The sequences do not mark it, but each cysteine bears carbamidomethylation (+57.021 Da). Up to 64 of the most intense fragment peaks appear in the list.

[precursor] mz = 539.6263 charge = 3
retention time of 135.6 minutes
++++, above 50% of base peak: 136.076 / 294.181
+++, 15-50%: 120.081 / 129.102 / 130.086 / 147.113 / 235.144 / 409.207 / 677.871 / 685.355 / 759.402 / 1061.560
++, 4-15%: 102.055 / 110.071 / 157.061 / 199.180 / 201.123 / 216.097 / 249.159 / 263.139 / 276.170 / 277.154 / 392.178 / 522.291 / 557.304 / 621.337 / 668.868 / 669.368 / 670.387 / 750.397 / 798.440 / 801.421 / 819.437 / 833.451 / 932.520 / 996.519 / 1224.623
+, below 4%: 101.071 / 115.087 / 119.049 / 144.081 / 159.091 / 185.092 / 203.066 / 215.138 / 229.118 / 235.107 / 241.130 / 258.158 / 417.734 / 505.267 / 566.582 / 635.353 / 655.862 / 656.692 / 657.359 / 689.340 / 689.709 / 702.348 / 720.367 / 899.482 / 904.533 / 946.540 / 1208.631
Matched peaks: y1 (147.11) | y2 (294.18) | y3 (409.21) | y4 (522.29) | y5 (685.36) | y6 (798.44) | y7 (899.48) | y11++ (677.87) | y12++ (759.40) | b2 (263.14) | b5 (621.34) | b7 (819.44) | b8 (932.52) | y1-H2O (129.10) | y1-NH3 (130.09) | y2-H2O (276.17) | y2-NH3 (277.15) | y3-NH3 (392.18) | y4-NH3 (505.27) | y11-H2O++ (668.87) | y12-H2O++ (750.40) | b7-H2O (801.42) | a2 (235.14) | int. LD-CO (201.12) | int. TL (215.14) | int. LD (229.12) | int. TR (258.16) | imm F (120.08) | imm Y (136.08) | y11-H2O++ isotope (669.37)
Match: VYTRTPTLYLDFK, probability 99%
Theoretical neutral mass: 1615.8610 Da
Error: -2.4 ppm
Share of listed intensity explained: 77%
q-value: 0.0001
Stretches of unproven order: T3-T5

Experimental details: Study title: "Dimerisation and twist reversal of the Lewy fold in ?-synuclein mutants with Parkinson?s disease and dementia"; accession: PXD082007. The biological source of the sample is Homo sapiens. Recorded for this sample: material: brain; extract: sarkosyl-insoluble fraction; method: label-free LC-MS/MS, Q Exactive Plus. The digest was prepared with trypsin. For these spectra the fragmentation method was HCD.